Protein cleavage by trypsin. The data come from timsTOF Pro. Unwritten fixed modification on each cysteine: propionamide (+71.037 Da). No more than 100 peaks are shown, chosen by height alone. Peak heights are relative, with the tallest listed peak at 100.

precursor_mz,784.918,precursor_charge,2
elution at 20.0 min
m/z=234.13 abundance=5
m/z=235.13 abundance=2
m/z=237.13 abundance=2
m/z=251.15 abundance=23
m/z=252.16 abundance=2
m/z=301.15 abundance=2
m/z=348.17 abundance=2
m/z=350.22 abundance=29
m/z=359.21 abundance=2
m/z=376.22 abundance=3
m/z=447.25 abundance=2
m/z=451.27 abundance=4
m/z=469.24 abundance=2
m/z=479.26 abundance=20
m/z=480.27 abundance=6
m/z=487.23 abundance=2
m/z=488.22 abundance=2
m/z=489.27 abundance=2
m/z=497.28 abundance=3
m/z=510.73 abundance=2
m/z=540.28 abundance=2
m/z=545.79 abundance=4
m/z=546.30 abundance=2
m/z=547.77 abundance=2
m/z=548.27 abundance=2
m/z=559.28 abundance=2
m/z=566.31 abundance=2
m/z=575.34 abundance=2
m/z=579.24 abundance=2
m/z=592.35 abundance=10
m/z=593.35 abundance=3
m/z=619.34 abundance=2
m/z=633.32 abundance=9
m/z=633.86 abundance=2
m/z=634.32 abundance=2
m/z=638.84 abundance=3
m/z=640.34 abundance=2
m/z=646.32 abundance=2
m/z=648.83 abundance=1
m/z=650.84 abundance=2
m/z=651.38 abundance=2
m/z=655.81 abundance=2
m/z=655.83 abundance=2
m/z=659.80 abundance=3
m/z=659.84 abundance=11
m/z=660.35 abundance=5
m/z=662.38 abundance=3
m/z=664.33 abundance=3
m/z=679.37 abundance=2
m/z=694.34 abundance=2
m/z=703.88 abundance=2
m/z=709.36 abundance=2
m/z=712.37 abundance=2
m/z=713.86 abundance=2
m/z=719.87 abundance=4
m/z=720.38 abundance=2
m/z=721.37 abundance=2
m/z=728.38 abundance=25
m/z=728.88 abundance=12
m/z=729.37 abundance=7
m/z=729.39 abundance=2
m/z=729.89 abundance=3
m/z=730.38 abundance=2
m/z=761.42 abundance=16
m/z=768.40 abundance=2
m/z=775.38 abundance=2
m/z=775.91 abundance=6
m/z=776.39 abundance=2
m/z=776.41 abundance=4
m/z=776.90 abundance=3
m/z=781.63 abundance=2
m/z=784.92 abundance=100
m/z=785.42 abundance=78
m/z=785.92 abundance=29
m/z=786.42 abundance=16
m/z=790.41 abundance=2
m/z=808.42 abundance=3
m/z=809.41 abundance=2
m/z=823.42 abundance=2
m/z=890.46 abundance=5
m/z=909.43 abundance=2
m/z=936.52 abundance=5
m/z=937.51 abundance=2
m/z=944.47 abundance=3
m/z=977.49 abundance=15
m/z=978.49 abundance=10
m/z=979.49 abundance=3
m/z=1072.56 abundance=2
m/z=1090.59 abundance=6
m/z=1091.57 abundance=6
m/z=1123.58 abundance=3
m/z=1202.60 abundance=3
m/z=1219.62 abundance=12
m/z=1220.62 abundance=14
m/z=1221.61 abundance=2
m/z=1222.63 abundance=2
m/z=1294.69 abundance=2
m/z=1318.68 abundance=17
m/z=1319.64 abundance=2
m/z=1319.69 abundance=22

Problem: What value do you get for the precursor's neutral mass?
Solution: From (m/z − 1.00728) × 2 we get 1567.821 Da.

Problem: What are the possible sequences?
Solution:
1. IHVELSEKGEATQK [99%]

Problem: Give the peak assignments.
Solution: 376.22 y3, 447.25 y4, 633.32 y6, 761.42 y7, 890.46 y8, 977.49 y9, 1090.59 y10, 545.79 y10 2+, 1219.62 y11, 1318.68 y12, 659.84 y12 2+, 728.38 y13 2+, 251.15 b2, 350.22 b3, 479.26 b4, 592.35 b5, 679.37 b6, 808.42 b7, 936.52 b8, 1294.69 b12, 559.28 y5-NH3, 1072.56 y10-H2O, 1202.60 y11-NH3, 650.84 y12-H2O 2+, 719.87 y13-NH3 2+, 790.41 b7-H2O, 638.84 b12-H2O 2+, 651.38 a6, 775.91 p-H2O 2+, 784.92 p 2+, 237.13 internal-HV, 301.15 internal-ATQ, 252.16 b2 13C, 480.27 b4 13C, 546.30 y10 2+ 13C, 593.35 b5 13C, 720.38 y13-NH3 2+ 13C, 728.88 y13 2+ 13C, 776.41 p-H2O 2+ 13C, 785.42 p 2+ 13C, 785.92 p 2+ 13C2, 786.42 p 2+ 13C3, 978.49 y9 13C, 979.49 y9 13C2, 1220.62 y11 13C, 1221.61 y11 13C2, 1319.69 y12 13C